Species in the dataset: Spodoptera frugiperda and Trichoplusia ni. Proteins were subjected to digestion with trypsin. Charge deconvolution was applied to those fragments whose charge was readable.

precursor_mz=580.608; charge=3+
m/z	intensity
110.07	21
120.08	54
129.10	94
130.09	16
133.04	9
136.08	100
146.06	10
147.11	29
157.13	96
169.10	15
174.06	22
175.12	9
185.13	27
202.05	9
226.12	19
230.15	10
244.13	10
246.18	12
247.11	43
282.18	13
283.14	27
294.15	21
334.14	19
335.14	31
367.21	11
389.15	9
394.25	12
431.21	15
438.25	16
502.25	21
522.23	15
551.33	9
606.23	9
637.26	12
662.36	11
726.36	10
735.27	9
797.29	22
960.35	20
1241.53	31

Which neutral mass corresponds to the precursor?
1738.802 Da, the result of (m/z minus 1.00728) times 3.

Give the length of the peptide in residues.
Residues: 15.

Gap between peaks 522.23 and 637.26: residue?
Peak-to-peak difference 115.03; matches aspartate (D), residue mass 115.03.

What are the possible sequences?
ALADKPALYC[Carbamidomethyl]DNC[Carbamidomethyl]TK
Confidence in the match: 99%

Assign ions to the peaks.
- 147.11: y_1
- 522.23: y_4
- 637.26: y_5
- 797.29: y_6
- 960.35: y_7
- 1241.53: y_10
- 185.13: b_2
- 129.10: y_1-H2O
- 130.09: y_1-NH3
- 230.15: y_2-H2O
- 157.13: a_2
- 282.18: int. PAL
- 133.04: imm. C(cam)
- 136.08: imm. Y

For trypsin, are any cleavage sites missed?
Missed sites: 0.

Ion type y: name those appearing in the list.
y1, y4, y5, y6, y7 and y10.

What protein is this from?
Rho guanine nucleotide exchange factor 2 isoform X2 (LOC118279249, A0A9R0EYY2, Spodoptera frugiperda), residues 356 to 370 (other genes whose proteins hold it: 1).

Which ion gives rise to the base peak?
Assignment for m/z 136.08: imm. Y, i.e. the immonium ion of tyrosine.